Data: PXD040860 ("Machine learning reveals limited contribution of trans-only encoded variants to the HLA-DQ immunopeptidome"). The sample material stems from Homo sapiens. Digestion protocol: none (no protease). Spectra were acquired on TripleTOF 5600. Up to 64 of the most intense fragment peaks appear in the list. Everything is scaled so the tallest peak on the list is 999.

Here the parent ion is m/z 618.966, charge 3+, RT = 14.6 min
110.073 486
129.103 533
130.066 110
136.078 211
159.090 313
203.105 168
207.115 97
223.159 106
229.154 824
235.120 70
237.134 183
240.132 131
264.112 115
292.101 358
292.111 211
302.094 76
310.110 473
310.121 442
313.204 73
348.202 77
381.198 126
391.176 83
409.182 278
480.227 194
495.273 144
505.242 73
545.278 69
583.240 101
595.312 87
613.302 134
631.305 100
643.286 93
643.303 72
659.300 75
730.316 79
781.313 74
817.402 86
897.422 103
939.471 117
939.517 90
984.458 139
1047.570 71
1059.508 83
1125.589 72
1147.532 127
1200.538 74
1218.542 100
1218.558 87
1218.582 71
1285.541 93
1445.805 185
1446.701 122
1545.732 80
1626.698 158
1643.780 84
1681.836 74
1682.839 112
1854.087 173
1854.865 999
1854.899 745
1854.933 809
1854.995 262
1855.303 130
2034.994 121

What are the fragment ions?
{"229.15": "y2 +PL", "595.31": "y6", "939.47": "y9 +SEK", "1125.59": "y10 +W", "1446.70": "y13 +AYS", "1545.73": "y14 +V", "1682.84": "y15 +H", "310.11": "b3 +GDH", "409.18": "b4 +V", "480.23": "b5 +A", "643.29": "b6 +Y", "730.32": "b7 +S", "1626.70": "b15", "348.20": "y3-H2O", "292.10": "b3-H2O", "391.18": "b4-H2O", "613.30": "p-NH3^3", "1854.87": "p", "110.07": "immonium H", "136.08": "immonium Y", "159.09": "immonium W"}

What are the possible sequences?
GDHVAYSWSEKAGTHPL [99%]

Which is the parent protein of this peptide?
Signaling lymphocytic activation molecule (SLAMF1, Q13291), residues 169 to 185.

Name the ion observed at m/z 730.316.
The peak at m/z 730.316 belongs to b7, i.e. the first 7 residues (GDHVAYS), charge 1+.

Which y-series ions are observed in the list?
y2, y6, y9, y10, y13, y14 and y15.

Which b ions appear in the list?
b3, b4, b5, b6, b7 and b15.